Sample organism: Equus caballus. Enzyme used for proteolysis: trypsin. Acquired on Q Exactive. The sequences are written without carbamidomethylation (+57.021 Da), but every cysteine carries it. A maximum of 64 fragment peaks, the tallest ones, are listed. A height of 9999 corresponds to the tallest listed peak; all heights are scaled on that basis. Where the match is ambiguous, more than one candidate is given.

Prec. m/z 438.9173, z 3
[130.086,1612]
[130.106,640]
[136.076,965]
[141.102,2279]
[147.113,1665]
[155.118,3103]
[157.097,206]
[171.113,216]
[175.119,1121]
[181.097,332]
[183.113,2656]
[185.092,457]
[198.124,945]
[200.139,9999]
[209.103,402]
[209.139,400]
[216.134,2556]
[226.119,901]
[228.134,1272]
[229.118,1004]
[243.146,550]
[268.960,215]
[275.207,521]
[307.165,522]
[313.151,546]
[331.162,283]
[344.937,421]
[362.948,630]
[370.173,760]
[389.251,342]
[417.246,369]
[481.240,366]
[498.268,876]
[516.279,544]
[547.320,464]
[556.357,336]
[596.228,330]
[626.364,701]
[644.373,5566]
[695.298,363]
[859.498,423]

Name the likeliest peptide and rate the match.
NILDSKPSANKK - almost certain

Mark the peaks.
130.086 y1-NH3+
147.113 y1+
157.097 int(PS-CO)
185.092 int(PS)
198.124 int(SK-H2O)
200.139 a2+
216.134 int(SK)
228.134 b2+
229.118 int(LD)
243.146 int(NK)
275.207 y2+
313.151 int(DSK-H2O)
331.162 int(DSK)
370.173 int(PSAN)
389.251 y3+
498.268 int(PSANK)
547.320 y5+
626.364 y6-H2O+
644.373 y6+
859.498 y8+

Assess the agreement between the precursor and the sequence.
Referenced to the computed m/z of 438.9174, the error is -0.2 ppm.